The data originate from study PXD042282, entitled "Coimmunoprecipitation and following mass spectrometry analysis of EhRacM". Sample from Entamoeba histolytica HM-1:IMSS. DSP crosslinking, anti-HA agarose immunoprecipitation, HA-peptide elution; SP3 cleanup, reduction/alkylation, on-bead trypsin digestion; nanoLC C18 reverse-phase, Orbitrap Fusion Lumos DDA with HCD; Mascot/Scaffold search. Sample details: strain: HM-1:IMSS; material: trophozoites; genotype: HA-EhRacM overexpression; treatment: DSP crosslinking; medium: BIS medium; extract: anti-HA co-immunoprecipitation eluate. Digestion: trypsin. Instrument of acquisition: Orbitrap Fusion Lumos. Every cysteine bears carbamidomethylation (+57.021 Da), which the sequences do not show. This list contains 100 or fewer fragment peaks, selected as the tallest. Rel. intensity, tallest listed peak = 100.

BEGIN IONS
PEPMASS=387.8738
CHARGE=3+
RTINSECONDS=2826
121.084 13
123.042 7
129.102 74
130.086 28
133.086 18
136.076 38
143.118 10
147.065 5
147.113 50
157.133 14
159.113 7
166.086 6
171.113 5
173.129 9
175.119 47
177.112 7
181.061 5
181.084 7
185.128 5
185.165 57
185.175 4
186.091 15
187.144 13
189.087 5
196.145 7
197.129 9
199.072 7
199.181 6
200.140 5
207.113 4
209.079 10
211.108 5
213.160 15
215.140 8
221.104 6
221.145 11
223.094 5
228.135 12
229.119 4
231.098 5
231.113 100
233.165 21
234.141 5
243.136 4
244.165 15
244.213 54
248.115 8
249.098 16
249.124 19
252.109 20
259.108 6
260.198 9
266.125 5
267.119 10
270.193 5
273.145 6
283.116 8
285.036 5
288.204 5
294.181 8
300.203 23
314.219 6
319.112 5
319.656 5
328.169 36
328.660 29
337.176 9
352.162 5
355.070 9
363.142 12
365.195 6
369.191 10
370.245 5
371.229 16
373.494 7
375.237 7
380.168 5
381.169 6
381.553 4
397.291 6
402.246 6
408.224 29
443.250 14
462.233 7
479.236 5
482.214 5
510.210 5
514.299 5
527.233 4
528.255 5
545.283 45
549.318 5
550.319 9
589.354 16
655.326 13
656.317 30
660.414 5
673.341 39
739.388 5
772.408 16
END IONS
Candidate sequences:
* EFLVQHNFK - secure
PTMs: none; Formula: C55H80N14O14; Monoisotopic mass: 1160.5978 Da; Error: +1.5 ppm; Matched intensity: 31%; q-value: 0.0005; Protein match: Beta-1,4-mannosyltransferase (EHI_028950, C4M4V9); Observed mass: 1160.600 Da; Order not shown by the fragments: E1-F2
Fragment matches: 147.113: y1, 294.181: y2, 408.224: y3, 545.283: y4, 273.145: y4^2, 673.341: y5, 337.176: y5^2, 772.408: y6, 443.250: y7^2, 129.102: y1-18, 130.086: y1-17, 528.255: y4-17, 656.317: y5-17, 328.660: y5-17^2, 259.108: b2-18, 249.124: a2, 365.195: int VQH, 380.168: int QHN, 479.236: int VQHN, 527.233: int QHNF